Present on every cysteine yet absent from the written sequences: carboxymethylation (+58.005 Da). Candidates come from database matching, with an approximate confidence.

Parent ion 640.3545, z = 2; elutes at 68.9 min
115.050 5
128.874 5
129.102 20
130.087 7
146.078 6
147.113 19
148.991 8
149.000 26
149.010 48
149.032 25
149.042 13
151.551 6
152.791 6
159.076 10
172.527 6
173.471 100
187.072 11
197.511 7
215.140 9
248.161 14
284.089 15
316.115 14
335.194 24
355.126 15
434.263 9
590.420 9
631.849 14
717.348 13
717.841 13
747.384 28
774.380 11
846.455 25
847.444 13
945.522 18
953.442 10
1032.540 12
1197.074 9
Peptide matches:
* RQDFSLVVSTK [0.99]
Formula: C56H94N16O18; Calculated monoisotopic mass: 1278.6932 Da; Matched intensity: 32%; Protein match: Vang-like protein 2 (VANGL2, Q9ULK5); Location: 482-492; Taxon: Homo sapiens; Observed mass: 1278.694 Da
Interpreted peaks:
y1-H2O: 129.102
y1-NH3: 130.087
y1: 147.113
y2: 248.161
y3: 335.194
y4: 434.263
precursor-NH3++: 631.849
b6: 747.384
b7: 846.455
b8: 945.522
b9: 1032.540

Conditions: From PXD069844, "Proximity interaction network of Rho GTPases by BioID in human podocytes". Derived from Homo sapiens. Recorded for this sample: material: immortalized podocytes, streptavidin pulldown; treatment: BioID bait Rac1; genotype: nucleotide-free mutant. Digest: trypsin. Spectrometer: Orbitrap Fusion.